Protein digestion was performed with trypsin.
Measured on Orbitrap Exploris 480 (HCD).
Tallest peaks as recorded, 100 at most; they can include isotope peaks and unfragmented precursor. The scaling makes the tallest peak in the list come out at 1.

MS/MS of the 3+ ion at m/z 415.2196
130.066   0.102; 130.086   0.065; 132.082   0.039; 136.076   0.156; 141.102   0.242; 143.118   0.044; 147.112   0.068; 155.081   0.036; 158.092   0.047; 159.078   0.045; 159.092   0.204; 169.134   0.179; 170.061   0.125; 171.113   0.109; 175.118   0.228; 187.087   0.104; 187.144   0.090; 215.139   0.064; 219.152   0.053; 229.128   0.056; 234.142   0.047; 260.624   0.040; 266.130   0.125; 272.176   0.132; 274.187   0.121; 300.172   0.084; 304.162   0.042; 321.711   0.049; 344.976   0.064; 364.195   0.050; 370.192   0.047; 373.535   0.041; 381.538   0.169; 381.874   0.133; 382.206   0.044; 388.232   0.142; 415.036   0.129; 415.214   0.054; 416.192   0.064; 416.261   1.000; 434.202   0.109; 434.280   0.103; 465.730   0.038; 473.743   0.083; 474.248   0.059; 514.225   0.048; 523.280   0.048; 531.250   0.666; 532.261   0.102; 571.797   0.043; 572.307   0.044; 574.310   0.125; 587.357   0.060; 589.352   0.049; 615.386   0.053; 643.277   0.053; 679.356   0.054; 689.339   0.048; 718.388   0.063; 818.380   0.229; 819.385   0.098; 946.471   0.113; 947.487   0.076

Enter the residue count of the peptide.
10 residues in total.

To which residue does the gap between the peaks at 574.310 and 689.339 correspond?
Difference 115.029, in line with aspartate (D) (residue mass 115.027).

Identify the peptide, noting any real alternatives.
TPVKEDWNVR
Match probability: 99%

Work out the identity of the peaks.
* 158.092 = y1-NH3
* 159.092 = imm. W
* 171.113 = a2
* 175.118 = y1
* 274.187 = y2
* 381.538 = y9(3+)
* 381.874 = y9(3+) isotope
* 382.206 = y9(3+) 2nd isotope
* 388.232 = y3
* 473.743 = y7(2+)
* 474.248 = y7(2+) isotope
* 523.280 = y8(2+)
* 571.797 = y9(2+)
* 574.310 = y4
* 689.339 = y5
* 818.380 = y6
* 819.385 = y6 isotope
* 946.471 = y7